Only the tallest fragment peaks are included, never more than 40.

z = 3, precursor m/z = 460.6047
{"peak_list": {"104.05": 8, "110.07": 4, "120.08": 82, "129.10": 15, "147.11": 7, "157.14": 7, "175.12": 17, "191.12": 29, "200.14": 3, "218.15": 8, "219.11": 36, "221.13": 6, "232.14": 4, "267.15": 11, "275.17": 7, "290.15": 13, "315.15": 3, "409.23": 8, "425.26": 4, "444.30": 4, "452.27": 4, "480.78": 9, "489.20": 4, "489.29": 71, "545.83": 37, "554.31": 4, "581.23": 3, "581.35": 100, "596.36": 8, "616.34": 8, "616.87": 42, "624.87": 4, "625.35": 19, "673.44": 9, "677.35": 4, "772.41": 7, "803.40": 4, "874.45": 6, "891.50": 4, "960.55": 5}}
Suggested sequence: FAALGPARPQPVR
ID confidence: very strong
Lower-ranked matches: n/a
Modified residues: none
Bonds covered: 6 of 12
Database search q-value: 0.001
Observed mass: 1378.792 Da
Matched peaks:
581.35  y11^2
120.08  Imm-F
489.29  y9^2
616.87  y12^2
545.83  y10^2
219.11  b2
191.12  a2
175.12  y1
290.15  b3
480.78  y9-NH3^2
596.36  y5
960.55  y9-NH3
452.27  y8-NH3^2
Probably co-isolated: FFAEHIR (2+), giving y3 425.26, y4 554.31, y5 625.35, y6 772.41

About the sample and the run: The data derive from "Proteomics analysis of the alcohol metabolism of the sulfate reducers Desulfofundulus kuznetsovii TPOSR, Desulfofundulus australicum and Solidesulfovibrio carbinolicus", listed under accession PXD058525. Sample conditions: material: cells; genotype: wild type; treatment: electron donor: ethanol; dose: 20 mM; medium: sulfate basal medium with cobalt and vitamin B12; time: mid-exponential phase. The peptides come from proteins digested with trypsin. MS instrument: Orbitrap Exploris 480 | fragmentation: HCD.